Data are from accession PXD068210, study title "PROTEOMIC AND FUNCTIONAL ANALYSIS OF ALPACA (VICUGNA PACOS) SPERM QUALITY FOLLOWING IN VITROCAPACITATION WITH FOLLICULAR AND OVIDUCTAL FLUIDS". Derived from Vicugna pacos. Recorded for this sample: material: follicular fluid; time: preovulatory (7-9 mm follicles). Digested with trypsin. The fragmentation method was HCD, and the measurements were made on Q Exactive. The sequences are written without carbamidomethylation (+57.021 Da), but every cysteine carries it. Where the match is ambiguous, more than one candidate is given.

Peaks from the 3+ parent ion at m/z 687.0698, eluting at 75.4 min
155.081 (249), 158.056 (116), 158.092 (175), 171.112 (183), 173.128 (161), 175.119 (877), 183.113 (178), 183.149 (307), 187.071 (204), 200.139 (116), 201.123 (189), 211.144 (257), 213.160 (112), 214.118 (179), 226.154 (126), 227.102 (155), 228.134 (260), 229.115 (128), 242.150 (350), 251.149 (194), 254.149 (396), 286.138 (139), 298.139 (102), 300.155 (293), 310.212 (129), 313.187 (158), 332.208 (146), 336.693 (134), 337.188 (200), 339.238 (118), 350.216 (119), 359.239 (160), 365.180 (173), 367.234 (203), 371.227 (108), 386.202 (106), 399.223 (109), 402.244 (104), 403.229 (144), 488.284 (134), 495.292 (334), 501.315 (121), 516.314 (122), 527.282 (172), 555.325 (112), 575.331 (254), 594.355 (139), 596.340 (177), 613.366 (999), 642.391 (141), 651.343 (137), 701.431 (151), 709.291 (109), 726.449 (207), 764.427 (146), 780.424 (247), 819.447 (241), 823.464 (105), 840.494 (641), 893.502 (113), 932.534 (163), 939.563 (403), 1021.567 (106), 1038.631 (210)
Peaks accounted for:
155.081,internal PG
158.092,y1-NH3
171.112,b2
175.119,y1
183.149,internal LP-CO
187.071,internal GE
200.139,internal VQ-CO
211.144,internal LP
213.160,internal VL
214.118,internal VN
228.134,internal VQ
242.150,internal LQ
254.149,internal PGV
286.138,internal GEV
300.155,b3
310.212,internal PIV
313.187,internal VVN
367.234,internal PGVL
371.227,a4
386.202,y3-NH3
399.223,b4
403.229,y3
495.292,internal PGVLQ
516.314,y4
527.282,b5
575.331,y10-NH3 2+
596.340,y5-NH3
613.366,y5
726.449,y6
780.424,b8
823.464,y7-NH3
840.494,y7
893.502,b9
939.563,y8
1021.567,b10
1038.631,y9
Peptide: IGEVQPGVLQVVNLPIVER
Match probability: 99%
Molecular formula: C93H159N25O27
Monoisotopic mass: 2058.1837 Da
Mass error: +1.9 ppm